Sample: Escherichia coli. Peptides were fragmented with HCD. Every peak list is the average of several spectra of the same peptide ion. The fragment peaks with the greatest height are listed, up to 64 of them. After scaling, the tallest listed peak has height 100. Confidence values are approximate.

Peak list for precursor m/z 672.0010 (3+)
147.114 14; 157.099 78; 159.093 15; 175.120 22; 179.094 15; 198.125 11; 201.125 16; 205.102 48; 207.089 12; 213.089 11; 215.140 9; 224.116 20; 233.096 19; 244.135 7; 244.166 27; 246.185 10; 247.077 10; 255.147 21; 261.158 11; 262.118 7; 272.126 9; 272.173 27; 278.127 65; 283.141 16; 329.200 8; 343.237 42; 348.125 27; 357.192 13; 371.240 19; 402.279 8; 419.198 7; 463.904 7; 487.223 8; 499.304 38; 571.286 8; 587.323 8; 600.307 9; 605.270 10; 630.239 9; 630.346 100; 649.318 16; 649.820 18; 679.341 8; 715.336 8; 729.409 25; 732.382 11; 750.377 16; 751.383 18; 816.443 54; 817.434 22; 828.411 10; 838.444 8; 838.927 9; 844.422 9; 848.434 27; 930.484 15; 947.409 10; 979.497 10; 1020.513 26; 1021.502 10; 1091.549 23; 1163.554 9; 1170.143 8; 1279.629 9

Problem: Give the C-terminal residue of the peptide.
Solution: Arginine, symbol R.

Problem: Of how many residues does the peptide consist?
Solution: Residues: 16.

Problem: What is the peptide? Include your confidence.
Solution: KLMTEFNY(+57.02)NSVMQVPR (99%)

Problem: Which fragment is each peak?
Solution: 175.120: y1 +R, 272.173: y2 +P, 371.240: y3 +V, 499.304: y4 +Q, 630.346: y5 +M, 729.409: y6 +V, 816.443: y7 +S, 930.484: y8 +N, 750.377: b6, 255.147: y2-NH3, 732.382: b6-H2O, 817.434: y7 iso1

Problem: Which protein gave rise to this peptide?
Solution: Large ribosomal subunit protein uL5 (rplE, P62399), residues 15 to 30.

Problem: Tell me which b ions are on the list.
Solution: b6.